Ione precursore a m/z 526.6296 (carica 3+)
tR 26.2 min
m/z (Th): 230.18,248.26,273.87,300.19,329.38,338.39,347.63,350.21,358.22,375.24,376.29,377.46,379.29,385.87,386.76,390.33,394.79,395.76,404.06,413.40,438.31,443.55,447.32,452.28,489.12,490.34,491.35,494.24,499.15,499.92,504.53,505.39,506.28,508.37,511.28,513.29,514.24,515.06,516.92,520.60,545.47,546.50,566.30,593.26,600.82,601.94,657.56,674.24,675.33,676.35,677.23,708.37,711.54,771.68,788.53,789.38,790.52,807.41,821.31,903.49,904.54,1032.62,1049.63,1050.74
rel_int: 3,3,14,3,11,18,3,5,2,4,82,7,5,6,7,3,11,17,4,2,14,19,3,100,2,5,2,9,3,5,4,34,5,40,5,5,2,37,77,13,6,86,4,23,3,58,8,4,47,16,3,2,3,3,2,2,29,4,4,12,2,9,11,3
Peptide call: (tmt)-QSAC(cam)NLEK(ac)K(tmt)
Est. probability: 0.99
Elemental formula: C61[13C]8H118N16[15N]2O21S | Share of listed intensity explained: 54% | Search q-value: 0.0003 | Order not fixed by the main ion series: S2-N5
Peak annotations:
  273.87 y2++
  338.39 y3++
  358.22 b1+
  376.29 y1+
  377.46 y1+ 13C
  394.79 y4++
  395.76 b5++
  516.92 b7++
  520.60 precursor-H2O+++
  546.50 y2+
  593.26 b8-H2O++ or b8-NH3++
  601.94 b8++
  675.33 y3+
  788.53 y4+
  790.52 b5+
  903.49 b6+
  904.54 b6+ 13C
  1032.62 b7+

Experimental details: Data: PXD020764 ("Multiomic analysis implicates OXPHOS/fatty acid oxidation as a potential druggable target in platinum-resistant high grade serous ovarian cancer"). The sample under study is from Homo sapiens. Proteins were cut into peptides with trypsin. The mass spectrometer used was Orbitrap Fusion, with CID as the fragmentation method. MS2 resolution: low (0.5 m/z tolerance).